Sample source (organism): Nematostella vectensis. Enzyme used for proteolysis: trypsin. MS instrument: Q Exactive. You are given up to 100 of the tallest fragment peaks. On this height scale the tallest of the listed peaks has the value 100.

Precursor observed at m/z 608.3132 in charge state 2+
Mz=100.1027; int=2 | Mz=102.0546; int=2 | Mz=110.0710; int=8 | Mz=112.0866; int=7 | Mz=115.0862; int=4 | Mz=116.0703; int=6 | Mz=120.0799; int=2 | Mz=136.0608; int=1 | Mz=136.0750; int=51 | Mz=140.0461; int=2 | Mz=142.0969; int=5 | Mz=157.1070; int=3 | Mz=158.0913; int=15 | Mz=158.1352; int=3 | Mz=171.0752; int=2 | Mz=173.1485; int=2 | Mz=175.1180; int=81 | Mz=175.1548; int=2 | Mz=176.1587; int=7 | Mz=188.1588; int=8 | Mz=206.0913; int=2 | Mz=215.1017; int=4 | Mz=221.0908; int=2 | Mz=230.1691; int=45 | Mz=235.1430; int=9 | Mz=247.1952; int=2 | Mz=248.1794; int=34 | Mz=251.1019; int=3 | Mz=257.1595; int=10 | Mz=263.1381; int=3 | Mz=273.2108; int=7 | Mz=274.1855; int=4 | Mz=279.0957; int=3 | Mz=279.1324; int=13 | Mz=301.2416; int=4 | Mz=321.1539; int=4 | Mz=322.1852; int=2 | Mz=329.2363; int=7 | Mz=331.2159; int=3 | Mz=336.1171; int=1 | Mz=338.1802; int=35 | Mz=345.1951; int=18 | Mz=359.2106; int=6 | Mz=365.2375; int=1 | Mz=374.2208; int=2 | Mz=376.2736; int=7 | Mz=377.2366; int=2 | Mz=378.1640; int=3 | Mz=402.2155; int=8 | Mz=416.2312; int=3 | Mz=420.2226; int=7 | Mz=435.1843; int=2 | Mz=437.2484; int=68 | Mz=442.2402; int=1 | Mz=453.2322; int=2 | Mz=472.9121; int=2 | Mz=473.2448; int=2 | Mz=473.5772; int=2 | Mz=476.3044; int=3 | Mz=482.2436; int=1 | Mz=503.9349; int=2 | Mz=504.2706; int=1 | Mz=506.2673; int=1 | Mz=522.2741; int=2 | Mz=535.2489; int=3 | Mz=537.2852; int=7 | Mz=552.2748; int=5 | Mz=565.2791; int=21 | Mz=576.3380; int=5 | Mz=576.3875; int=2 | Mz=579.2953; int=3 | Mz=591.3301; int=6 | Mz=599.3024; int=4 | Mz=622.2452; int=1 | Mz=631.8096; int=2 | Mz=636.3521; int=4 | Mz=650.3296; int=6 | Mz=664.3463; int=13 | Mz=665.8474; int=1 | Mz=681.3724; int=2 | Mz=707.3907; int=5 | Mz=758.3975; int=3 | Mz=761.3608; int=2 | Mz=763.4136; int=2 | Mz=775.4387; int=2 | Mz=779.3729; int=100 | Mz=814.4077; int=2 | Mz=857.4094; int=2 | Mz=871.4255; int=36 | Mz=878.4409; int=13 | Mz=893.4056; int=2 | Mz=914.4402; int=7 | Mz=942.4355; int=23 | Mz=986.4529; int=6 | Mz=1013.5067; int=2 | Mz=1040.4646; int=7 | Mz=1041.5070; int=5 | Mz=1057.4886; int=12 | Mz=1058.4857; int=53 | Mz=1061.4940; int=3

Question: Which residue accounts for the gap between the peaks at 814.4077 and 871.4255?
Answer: For a gap of 57.0178, the match is glycine (G), with residue mass 57.0215.

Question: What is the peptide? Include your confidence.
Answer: (tmt)-DGYVDYVR (99%)

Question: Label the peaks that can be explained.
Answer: imm(R-NH3) = 112.09; imm(Y) = 136.08; y1-H2O = 157.11; y1-NH3 = 158.09; y1 = 175.12; internal VD = 215.10; internal GY = 221.09; tag ion = 230.17; internal YV-CO = 235.14; internal DY-CO = 251.10; y2-NH3 = 257.16; internal YV = 263.14; y2 = 274.19; internal DY = 279.10; b1 = 345.20; a2 = 374.22; internal YVD = 378.16; b2 = 402.22; y3-NH3 = 420.22; internal GYVD = 435.18; y3 = 437.25; y4-NH3 = 535.25; a3 = 537.29; y4 = 552.27; b3 = 565.28; parent-H2O++ = 599.30; a4 = 636.35; b4 = 664.35; b5-H2O = 761.36; b5 = 779.37; y6 = 814.41; y7 = 871.43; a6 = 914.44; b6 = 942.44; a7 = 1013.51; b7 = 1041.51

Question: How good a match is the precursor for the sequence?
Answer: The theoretical value, m/z 608.3140, yields a relative error of -1.3 ppm.

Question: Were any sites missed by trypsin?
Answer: Zero missed sites.

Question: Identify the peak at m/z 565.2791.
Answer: The ion b3 gives the peak at m/z 565.2791; it corresponds to the first 3 residues (DGY), charge 1+.